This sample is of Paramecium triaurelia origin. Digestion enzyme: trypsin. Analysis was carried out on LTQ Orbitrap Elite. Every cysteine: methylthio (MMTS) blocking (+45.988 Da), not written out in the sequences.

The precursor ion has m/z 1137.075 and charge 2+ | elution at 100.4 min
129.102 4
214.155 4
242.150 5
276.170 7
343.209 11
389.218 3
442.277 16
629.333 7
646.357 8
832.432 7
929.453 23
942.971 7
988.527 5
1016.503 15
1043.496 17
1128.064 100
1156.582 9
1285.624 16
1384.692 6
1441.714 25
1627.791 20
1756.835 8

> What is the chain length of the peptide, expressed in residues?
The peptide is 20 residues long.

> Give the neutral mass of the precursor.
In daltons, 2272.135, from (m/z − 1.00728) × 2.

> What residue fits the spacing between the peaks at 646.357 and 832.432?
Gap of 186.075 observed, consistent with residue mass 186.079 for tryptophan (W).

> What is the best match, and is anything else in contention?
QIFKEWGVEINPGSMDVPAR
Match confidence: 99%

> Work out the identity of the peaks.
214.155 is a2, 242.150 is b2, 276.170 is internal FK, 343.209 is y3, 389.218 is b3, 442.277 is y4, 629.333 is b5-NH3, 646.357 is b5, 832.432 is b6, 929.453 is y9, 942.971 is y17^2+, 988.527 is b8, 1016.503 is y18^2+, 1043.496 is y10, 1128.064 is precursor-H2O^2+, 1156.582 is y11, 1285.624 is y12, 1384.692 is y13, 1441.714 is y14, 1627.791 is y15, 1756.835 is y16

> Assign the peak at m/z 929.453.
The peak at m/z 929.453 is the ion y9, which here means the last 9 residues (PGSMDVPAR), charge 1+.

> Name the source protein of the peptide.
Uncharacterized protein (POCTA_138.1.T0710179, A0A8S1VPL6, Paramecium octaurelia), residues 331 to 350; number of other genes with the same peptide: 1.

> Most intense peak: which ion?
The identity of the m/z 1128.064 peak is precursor-H2O^2+: the whole peptide after loss of water.